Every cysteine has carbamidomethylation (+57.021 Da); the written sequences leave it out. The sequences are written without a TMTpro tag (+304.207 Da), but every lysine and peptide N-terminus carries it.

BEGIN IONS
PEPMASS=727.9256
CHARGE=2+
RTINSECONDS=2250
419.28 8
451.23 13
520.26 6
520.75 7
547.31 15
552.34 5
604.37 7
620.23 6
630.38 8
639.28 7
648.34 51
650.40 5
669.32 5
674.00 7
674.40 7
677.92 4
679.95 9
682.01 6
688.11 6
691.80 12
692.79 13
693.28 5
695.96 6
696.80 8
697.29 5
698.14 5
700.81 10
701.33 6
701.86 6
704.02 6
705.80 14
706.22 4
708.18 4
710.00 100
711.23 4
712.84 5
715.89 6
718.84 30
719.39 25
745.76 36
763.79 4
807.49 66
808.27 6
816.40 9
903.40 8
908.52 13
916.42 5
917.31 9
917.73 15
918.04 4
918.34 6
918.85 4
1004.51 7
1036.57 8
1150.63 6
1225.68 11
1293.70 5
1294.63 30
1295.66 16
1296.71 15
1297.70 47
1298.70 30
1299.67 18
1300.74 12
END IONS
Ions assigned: 451.23 [y1], 552.34 [y2], 639.28 [y3], 807.49 [y5], 908.52 [y6], 1036.57 [y7], 419.28 [b1], 547.31 [b2], 648.34 [b3], 816.40 [b5], 903.40 [b6], 1004.51 [b7], 630.38 [b3-H2O], 718.84 [precursor-H2O++]
Matches:
1. NQTPASTK - 99%
Modifications: only the fixed ones
Molecular formula: C50[13C]14H109N13[15N]4O20
Error: -1.3 ppm
Intensity explained: 29%
Backbone bonds with an ion: 6 of 7
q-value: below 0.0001
Source protein: Phospho-N-acetylmuramoyl-pentapeptide-transferase (mraY, A0A291Q6G7)
Location: 138-145
Organism: Streptomyces formicae
Measured neutral mass: 1453.837 Da
Order not fixed by the main ion series: P4-A5

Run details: Sample species: Streptomyces formicae. Sample conditions: material: whole-cell biomass; medium: SFM agar; time: 5 days growth. enzyme=trypsin. Recorded with CID fragmentation (instrument: Orbitrap Eclipse). The fragment scans are low resolution (about ±0.5 m/z).